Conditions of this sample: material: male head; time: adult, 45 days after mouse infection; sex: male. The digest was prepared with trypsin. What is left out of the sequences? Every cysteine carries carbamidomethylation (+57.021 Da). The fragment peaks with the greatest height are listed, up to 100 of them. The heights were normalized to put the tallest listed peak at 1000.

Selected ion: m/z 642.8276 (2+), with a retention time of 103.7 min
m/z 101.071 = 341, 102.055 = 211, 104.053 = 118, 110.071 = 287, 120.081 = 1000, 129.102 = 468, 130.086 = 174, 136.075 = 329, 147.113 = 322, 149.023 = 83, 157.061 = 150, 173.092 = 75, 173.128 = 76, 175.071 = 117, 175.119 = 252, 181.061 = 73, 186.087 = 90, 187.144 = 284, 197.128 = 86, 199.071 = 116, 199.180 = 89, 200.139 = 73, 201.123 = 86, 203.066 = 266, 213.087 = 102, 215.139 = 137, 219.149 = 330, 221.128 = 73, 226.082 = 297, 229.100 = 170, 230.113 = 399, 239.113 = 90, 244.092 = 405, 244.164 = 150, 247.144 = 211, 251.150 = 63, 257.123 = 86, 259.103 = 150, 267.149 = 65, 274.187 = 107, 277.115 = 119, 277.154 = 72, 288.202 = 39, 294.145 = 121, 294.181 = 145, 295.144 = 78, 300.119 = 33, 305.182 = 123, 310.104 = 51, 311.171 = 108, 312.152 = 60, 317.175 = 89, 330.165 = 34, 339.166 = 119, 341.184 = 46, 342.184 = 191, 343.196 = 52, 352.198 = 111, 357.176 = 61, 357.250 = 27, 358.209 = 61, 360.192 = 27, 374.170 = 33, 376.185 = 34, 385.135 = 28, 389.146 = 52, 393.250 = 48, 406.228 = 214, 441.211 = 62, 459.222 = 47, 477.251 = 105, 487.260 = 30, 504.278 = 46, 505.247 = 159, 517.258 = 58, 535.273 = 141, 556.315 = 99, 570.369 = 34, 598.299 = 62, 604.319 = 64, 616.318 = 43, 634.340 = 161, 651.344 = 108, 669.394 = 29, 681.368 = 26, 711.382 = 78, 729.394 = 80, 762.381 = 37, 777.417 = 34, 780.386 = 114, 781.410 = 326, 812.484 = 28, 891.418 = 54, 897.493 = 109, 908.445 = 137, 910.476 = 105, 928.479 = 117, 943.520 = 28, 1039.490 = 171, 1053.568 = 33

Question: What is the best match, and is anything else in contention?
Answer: ENLFFVETSAK - 99%

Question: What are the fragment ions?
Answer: [(102.055, "a1"), (120.081, "imm. F"), (129.102, "y1-18"), (130.086, "y1-17"), (147.113, "y1"), (200.139, "y2-18"), (201.123, "y2-17"), (226.082, "b2-18"), (244.092, "b2"), (305.182, "y3"), (330.165, "internal VET"), (339.166, "b3-18"), (357.176, "b3"), (376.185, "internal FVE"), (406.228, "y4"), (517.258, "y5-18"), (535.273, "y5"), (634.340, "y6"), (781.410, "y7"), (910.476, "y8-18"), (928.479, "y8")]